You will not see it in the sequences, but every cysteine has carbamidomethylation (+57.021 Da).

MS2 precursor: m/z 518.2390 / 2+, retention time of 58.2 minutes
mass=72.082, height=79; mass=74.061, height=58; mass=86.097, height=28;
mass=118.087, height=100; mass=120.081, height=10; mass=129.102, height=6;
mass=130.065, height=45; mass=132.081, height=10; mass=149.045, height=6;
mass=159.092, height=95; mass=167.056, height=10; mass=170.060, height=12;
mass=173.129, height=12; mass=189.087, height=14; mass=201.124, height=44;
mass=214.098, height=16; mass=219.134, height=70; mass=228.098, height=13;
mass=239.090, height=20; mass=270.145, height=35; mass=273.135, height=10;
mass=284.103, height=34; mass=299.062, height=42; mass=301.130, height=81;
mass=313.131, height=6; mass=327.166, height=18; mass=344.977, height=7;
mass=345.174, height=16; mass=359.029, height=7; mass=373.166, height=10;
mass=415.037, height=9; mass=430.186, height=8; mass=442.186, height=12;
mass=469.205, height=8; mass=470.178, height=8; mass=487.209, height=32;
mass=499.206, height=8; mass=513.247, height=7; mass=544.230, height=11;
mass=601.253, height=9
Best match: WNWWGSTV
Confidence: 0.95
Competing matches: none found
Mass error: +2.3 ppm | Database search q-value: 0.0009 | Neutral mass: 1034.463 Da | Specificity: one end was not made by the enzyme | Order not fixed by the main ion series: W1-N2, W4-S6
Peak identities: {"72.082": "imm V", "74.061": "imm T", "118.087": "y_1", "159.092": "imm W", "189.087": "int ST", "201.124": "y_2-H2O", "219.134": "y_2", "273.135": "a_2", "284.103": "b_2-NH3", "301.130": "b_2", "345.174": "y_4-H2O", "373.166": "int WW", "430.186": "int WWG", "469.205": "b_3-H2O", "470.178": "b_3-NH3", "487.209": "b_3", "544.230": "int NWWG"}

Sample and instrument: The protease used was trypsin.